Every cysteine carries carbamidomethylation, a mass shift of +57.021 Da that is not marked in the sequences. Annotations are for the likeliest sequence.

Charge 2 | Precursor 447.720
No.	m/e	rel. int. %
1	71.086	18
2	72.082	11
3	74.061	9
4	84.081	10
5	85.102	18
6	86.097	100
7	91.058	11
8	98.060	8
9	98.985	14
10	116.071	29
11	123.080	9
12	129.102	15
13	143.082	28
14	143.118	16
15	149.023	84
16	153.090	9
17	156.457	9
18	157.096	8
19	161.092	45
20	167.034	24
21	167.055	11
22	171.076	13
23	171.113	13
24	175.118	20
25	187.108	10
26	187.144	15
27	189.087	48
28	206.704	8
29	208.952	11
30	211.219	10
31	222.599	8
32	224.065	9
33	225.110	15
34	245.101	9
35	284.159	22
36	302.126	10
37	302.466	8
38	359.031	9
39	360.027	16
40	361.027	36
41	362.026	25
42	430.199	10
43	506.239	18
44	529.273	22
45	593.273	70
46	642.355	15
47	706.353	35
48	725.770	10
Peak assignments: 86.097 -> Imm-L/I | 161.092 -> a2 | 171.076 -> b2-H2O | 175.118 -> y1 | 189.087 -> b2 | 284.159 -> b3-H2O | 506.239 -> y4 | 529.273 -> y5-CH4SO | 593.273 -> y5 | 642.355 -> y6-CH4SO | 706.353 -> y6
First choice: STLSM(ox)SPR - firm
Formula: C35H63N11O14S
Theoretical neutral mass: 893.4277 Da
Bond coverage: 4 of 7
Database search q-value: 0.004
Source protein: Protein phosphatase 1 regulatory subunit 1A (Ppp1r1a, Q9ERT9)
Protein positions: 62-69
Residues the ladder does not order: S1-T2, M5-P7

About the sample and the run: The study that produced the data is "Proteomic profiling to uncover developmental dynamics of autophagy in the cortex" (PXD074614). The sample was sourced from Mus musculus. Sample conditions: material: cortical synaptosomes; genotype: wild type; time: postnatal day 5. The sample was digested using trypsin. Instrument = Q Exactive.